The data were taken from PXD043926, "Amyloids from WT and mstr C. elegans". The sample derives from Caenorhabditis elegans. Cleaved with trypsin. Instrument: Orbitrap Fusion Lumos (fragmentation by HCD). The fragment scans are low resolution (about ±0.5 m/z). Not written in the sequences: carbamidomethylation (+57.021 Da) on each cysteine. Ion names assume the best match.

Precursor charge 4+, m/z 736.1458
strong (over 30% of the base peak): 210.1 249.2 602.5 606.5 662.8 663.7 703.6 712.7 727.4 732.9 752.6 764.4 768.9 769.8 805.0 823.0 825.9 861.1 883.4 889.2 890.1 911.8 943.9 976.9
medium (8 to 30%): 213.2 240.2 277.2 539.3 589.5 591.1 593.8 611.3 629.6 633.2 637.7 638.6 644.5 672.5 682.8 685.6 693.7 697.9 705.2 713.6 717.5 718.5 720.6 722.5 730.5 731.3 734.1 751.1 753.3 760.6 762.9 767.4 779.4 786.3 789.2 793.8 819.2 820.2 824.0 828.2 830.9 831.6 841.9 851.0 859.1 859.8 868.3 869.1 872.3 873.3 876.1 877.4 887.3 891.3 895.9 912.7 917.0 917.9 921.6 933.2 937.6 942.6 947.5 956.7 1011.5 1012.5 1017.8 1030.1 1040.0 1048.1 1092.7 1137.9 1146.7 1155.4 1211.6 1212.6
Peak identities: 539.3: y5, 752.6: y7 +NV, 883.4: y8 +M, 1011.5: y9 +K, 1211.6: y11 +AE, 606.5: y11++, 662.8: y12++ +L, 712.7: y13++ +V, 825.9: y15++ +LI, 861.1: y16++ +A, 911.8: y17++ +T, 1155.4: y22++, 889.2: y25+++ +EKV, 943.9: y26+++ +Y, 277.2: b2 +IY, 633.2: b5 +EKV, 611.3: b11++, 703.6: b13++ +AL, 1030.1: b19++, 672.5: b6-H2O, 249.2: a2, 768.9: y14++ or b21+++
First choice: IYEKVGEATETALIVLAEKMNVFGTSK (99%)
Modified residues: none
Chemical formula: C132H217N31O42S
Calculated mass: 2940.5518 Da
Mass error: +0.8 ppm
Share of listed intensity explained: 38%
Backbone bonds with an ion: 14 of 26
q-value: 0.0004
From protein: Calcium-transporting ATPase (sca-1, G5EEK8)
Protein positions: 437-463
Observed mass: 2940.554 Da
Residues the ladder does not order: E3-V5, G6-E10, A17-E18, N21-V22, F23-K27